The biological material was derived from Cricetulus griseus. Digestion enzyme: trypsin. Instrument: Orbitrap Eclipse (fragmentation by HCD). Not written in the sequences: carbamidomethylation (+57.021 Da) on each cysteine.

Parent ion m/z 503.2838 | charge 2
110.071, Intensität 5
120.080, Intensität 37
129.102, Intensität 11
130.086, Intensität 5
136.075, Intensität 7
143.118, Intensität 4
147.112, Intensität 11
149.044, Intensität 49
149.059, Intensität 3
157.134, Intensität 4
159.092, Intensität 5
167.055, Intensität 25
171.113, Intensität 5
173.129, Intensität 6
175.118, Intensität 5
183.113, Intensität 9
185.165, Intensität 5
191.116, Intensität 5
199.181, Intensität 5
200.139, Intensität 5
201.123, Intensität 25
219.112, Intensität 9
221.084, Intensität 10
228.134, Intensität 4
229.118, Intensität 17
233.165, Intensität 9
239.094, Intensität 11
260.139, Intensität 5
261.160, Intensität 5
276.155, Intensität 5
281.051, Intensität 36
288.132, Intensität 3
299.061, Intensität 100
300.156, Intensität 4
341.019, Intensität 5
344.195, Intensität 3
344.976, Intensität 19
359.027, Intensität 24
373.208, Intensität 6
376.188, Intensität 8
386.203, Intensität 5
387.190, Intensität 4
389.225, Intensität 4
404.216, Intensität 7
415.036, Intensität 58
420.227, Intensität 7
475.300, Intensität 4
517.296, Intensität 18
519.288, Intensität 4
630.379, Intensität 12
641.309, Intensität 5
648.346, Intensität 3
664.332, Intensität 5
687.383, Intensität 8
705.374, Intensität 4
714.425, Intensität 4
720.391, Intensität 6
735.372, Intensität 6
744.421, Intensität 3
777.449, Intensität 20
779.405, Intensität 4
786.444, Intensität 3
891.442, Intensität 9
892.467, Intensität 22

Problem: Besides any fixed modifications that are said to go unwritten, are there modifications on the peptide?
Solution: No reportable modification.

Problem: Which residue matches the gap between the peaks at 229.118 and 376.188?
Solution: gap=147.070; residue=phenylalanine (F); residue mass=147.068

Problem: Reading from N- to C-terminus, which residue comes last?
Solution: Lysine, symbol K.

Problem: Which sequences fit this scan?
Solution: LDFLLQEK
How sure: near certain, 99%
Also possible: none in contention

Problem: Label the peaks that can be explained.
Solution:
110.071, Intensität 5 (?)
120.080, Intensität 37 (Imm-F)
129.102, Intensität 11 (y1-H2O)
130.086, Intensität 5 (y1-NH3)
136.075, Intensität 7 (?)
143.118, Intensität 4 (?)
147.112, Intensität 11 (y1)
149.044, Intensität 49 (?)
149.059, Intensität 3 (?)
157.134, Intensität 4 (?)
159.092, Intensität 5 (?)
167.055, Intensität 25 (?)
171.113, Intensität 5 (?)
173.129, Intensität 6 (?)
175.118, Intensität 5 (?)
183.113, Intensität 9 (?)
185.165, Intensität 5 (?)
191.116, Intensität 5 (?)
199.181, Intensität 5 (?)
200.139, Intensität 5 (?)
201.123, Intensität 25 (a2)
219.112, Intensität 9 (?)
221.084, Intensität 10 (?)
228.134, Intensität 4 (?)
229.118, Intensität 17 (b2)
233.165, Intensität 9 (?)
239.094, Intensität 11 (?)
260.139, Intensität 5 (?)
261.160, Intensität 5 (?)
276.155, Intensität 5 (y2)
281.051, Intensität 36 (?)
288.132, Intensität 3 (?)
299.061, Intensität 100 (?)
300.156, Intensität 4 (?)
341.019, Intensität 5 (?)
344.195, Intensität 3 (?)
344.976, Intensität 19 (?)
359.027, Intensität 24 (?)
373.208, Intensität 6 (?)
376.188, Intensität 8 (b3)
386.203, Intensität 5 (y3-H2O)
387.190, Intensität 4 (y3-NH3)
389.225, Intensität 4 (y6^2)
404.216, Intensität 7 (y3)
415.036, Intensität 58 (?)
420.227, Intensität 7 (?)
475.300, Intensität 4 (?)
517.296, Intensität 18 (y4)
519.288, Intensität 4 (?)
630.379, Intensität 12 (y5)
641.309, Intensität 5 (?)
648.346, Intensität 3 (?)
664.332, Intensität 5 (?)
687.383, Intensität 8 (?)
705.374, Intensität 4 (?)
714.425, Intensität 4 (?)
720.391, Intensität 6 (?)
735.372, Intensität 6 (?)
744.421, Intensität 3 (?)
777.449, Intensität 20 (y6)
779.405, Intensität 4 (?)
786.444, Intensität 3 (?)
891.442, Intensität 9 (?)
892.467, Intensität 22 (y7)

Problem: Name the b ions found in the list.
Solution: b2 and b3.

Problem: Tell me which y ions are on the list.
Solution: y1, y2, y3, y4, y5, y6 and y7.

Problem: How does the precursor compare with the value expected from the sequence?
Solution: m/z (calc) = 503.2844; error = -1.2 ppm.

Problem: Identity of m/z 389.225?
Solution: m/z 389.225 is identified as y6^2, representing the last 6 residues (FLLQEK), charge 2+.